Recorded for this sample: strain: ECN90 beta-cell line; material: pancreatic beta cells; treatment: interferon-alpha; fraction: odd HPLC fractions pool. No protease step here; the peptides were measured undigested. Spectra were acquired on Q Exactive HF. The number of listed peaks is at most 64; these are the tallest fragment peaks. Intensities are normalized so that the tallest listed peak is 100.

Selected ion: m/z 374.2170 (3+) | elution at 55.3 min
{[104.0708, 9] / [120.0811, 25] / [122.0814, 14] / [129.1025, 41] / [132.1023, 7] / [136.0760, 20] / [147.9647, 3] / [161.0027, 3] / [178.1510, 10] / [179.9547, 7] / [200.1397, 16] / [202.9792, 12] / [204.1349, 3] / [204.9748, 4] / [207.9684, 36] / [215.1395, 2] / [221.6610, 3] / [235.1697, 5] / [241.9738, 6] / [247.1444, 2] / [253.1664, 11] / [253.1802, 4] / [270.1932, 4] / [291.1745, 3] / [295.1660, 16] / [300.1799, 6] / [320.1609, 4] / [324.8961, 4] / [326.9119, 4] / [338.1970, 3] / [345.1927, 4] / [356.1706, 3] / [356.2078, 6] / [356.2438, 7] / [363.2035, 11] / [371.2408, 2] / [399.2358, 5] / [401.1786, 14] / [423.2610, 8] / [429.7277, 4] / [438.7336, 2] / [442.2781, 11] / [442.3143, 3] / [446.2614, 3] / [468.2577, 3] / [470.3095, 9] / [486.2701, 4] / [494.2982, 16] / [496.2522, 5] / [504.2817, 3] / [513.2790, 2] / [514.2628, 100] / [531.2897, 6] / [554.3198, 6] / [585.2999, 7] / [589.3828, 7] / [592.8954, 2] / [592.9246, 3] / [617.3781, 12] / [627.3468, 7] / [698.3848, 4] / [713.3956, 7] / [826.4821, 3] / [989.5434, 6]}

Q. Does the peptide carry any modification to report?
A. None to report.

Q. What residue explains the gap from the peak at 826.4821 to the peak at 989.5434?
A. The gap comes to 163.0613. The residue that fits is tyrosine (Y), residue mass 163.0633.

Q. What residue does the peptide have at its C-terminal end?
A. Leucine or isoleucine, symbol L/I.

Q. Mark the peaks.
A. 132.1023: y1, 295.1660: y2, 423.2610: y3, 494.2982: y4, 504.2817: y8(2+), 270.1932: b2, 399.2358: b3, 514.2628: b4, 627.3468: b5, 698.3848: b6, 826.4821: b7, 989.5434: b8, 253.1664: b2-NH3, 496.2522: b4-H2O, 486.2701: b8-H2O(2+), 371.2408: a3, 363.2035: int. AKY, 401.1786: int. RED, 136.0760: imm Y

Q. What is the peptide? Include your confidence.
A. IREDIAKYL - 0.99

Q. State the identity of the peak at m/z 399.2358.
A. Peak at m/z 399.2358, assigned b3: the first 3 residues (IRE), charge 1+.

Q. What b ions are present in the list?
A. b2, b3, b4, b5, b6, b7 and b8.

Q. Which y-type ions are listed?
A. y1, y2, y3, y4 and y8.